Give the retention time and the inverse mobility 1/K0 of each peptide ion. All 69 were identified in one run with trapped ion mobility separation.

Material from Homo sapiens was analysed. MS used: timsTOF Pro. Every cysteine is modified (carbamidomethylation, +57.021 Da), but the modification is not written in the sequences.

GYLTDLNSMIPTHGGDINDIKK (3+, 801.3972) RT 67.4 min; 1/K0 = 1.005
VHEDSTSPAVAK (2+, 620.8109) RT 14.3 min; 1/K0 = 0.917
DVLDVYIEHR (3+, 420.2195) RT 55.1 min; 1/K0 = 0.765
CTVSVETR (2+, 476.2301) RT 21.2 min; 1/K0 = 0.820
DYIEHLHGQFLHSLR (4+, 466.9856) RT 53.1 min; 1/K0 = 0.815
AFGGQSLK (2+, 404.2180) RT 23.4 min; 1/K0 = 0.765
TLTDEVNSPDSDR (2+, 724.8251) RT 33.1 min; 1/K0 = 0.967
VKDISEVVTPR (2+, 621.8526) RT 34.9 min; 1/K0 = 0.952
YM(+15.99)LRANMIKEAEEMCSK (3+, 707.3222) RT 52.1 min; 1/K0 = 0.890
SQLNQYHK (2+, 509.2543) RT 3.1 min; 1/K0 = 0.836
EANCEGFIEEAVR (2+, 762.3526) RT 54.3 min; 1/K0 = 0.995
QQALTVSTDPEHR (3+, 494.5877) RT 29.4 min; 1/K0 = 0.835
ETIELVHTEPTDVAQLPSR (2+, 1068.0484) RT 59.8 min; 1/K0 = 1.236
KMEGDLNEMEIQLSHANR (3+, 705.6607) RT 50.6 min; 1/K0 = 0.961
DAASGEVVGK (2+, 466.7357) RT 19.1 min; 1/K0 = 0.803
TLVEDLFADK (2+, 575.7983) RT 70.7 min; 1/K0 = 0.905
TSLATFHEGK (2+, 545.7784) RT 25.4 min; 1/K0 = 0.887
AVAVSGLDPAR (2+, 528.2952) RT 39.1 min; 1/K0 = 0.870
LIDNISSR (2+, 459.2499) RT 30.8 min; 1/K0 = 0.807
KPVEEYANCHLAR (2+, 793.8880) RT 25.1 min; 1/K0 = 1.047
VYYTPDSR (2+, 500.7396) RT 26.2 min; 1/K0 = 0.837
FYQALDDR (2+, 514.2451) RT 35.6 min; 1/K0 = 0.858
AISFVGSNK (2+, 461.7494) RT 32.9 min; 1/K0 = 0.815
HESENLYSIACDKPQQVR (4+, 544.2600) RT 39.2 min; 1/K0 = 0.855
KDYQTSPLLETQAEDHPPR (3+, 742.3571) RT 38.4 min; 1/K0 = 0.981
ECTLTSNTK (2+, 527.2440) RT 13.9 min; 1/K0 = 0.857
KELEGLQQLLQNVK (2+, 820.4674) RT 70.1 min; 1/K0 = 1.058
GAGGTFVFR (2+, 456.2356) RT 42.6 min; 1/K0 = 0.802
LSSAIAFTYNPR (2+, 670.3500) RT 56.0 min; 1/K0 = 0.990
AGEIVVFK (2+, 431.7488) RT 45.3 min; 1/K0 = 0.776
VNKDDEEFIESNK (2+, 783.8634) RT 28.8 min; 1/K0 = 1.036
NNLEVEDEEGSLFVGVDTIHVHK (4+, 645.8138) RT 67.8 min; 1/K0 = 0.902
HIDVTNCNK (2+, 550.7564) RT 11.2 min; 1/K0 = 0.859
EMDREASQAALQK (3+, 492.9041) RT 24.1 min; 1/K0 = 0.776
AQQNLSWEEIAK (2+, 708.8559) RT 52.8 min; 1/K0 = 0.994
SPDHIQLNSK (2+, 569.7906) RT 20.4 min; 1/K0 = 0.875
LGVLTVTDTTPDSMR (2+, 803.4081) RT 61.1 min; 1/K0 = 1.060
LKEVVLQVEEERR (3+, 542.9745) RT 36.7 min; 1/K0 = 0.830
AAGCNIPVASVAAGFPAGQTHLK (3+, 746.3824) RT 61.7 min; 1/K0 = 1.017
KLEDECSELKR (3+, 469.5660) RT 21.3 min; 1/K0 = 0.773
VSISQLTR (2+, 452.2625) RT 39.4 min; 1/K0 = 0.797
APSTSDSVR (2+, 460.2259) RT 9.2 min; 1/K0 = 0.802
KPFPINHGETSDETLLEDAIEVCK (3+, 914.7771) RT 67.7 min; 1/K0 = 1.015
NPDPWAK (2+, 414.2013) RT 27.0 min; 1/K0 = 0.767
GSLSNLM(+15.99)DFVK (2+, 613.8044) RT 60.2 min; 1/K0 = 0.932
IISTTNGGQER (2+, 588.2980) RT 17.8 min; 1/K0 = 0.876
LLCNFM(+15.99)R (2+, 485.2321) RT 36.8 min; 1/K0 = 0.825
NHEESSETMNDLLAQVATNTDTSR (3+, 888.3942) RT 68.0 min; 1/K0 = 1.027
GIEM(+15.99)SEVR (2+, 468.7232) RT 20.1 min; 1/K0 = 0.806
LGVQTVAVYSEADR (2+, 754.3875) RT 52.0 min; 1/K0 = 1.015
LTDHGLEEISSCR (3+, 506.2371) RT 37.0 min; 1/K0 = 0.811
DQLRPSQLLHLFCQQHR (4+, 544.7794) RT 64.5 min; 1/K0 = 0.807
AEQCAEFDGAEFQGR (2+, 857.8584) RT 44.5 min; 1/K0 = 1.060
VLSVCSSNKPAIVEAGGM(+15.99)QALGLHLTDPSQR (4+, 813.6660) RT 64.0 min; 1/K0 = 1.036
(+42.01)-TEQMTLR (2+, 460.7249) RT 42.3 min; 1/K0 = 0.820
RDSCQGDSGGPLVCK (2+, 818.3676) RT 20.6 min; 1/K0 = 1.032
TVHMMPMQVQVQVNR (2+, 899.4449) RT 52.1 min; 1/K0 = 1.110
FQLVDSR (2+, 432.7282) RT 37.3 min; 1/K0 = 0.808
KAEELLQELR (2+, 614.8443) RT 44.9 min; 1/K0 = 0.947
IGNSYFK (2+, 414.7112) RT 30.2 min; 1/K0 = 0.767
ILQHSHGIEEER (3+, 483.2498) RT 17.9 min; 1/K0 = 0.805
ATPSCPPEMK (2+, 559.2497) RT 25.7 min; 1/K0 = 0.859
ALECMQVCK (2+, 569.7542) RT 32.8 min; 1/K0 = 0.880
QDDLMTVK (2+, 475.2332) RT 33.3 min; 1/K0 = 0.853
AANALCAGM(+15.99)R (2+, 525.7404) RT 18.5 min; 1/K0 = 0.832
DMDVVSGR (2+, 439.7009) RT 29.1 min; 1/K0 = 0.791
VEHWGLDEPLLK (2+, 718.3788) RT 60.9 min; 1/K0 = 1.017
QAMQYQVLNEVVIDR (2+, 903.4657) RT 70.8 min; 1/K0 = 1.122
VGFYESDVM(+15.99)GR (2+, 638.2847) RT 40.3 min; 1/K0 = 0.939